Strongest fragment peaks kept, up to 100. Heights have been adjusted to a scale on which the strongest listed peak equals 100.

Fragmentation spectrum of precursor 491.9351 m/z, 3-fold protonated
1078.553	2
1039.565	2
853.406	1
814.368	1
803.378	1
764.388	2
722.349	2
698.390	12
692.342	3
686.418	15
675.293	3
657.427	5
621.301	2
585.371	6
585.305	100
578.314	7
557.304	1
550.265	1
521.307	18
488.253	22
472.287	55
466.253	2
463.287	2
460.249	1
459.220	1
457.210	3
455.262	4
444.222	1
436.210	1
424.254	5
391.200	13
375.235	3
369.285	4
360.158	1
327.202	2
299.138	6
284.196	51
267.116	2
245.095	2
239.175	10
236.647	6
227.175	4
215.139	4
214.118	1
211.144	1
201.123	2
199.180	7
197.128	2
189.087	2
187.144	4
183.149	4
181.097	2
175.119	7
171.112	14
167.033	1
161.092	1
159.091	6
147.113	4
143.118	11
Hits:
1. TSQAADTLTIPLSR - high
Modified residues: none | Formula: C62H108N18O23 | Calculated mass: 1472.7835 Da | Explained intensity: 24% | Bonds covered: 8 of 13 | Species: Mus musculus
Ion assignments: {"161.09": "a2", "175.12": "y1", "189.09": "b2", "236.65": "y4^2", "299.14": "b3-18", "375.24": "y3", "455.26": "y4-17", "459.22": "b5", "472.29": "y4", "585.37": "y5", "675.29": "b7", "686.42": "y6"}

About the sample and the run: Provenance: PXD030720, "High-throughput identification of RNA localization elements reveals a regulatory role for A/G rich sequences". The sample comes from Mus musculus. The sample: material: RNA pull-down eluate from differentiated neuronal cell lysate; extract: desthiobiotinylated RNA affinity purification. Protease for the digest: trypsin. Mass spectrometer: Q Exactive HF. These are deconvoluted peaks, so an ion of higher charge, the precursor included, can appear at its 1+ m/z.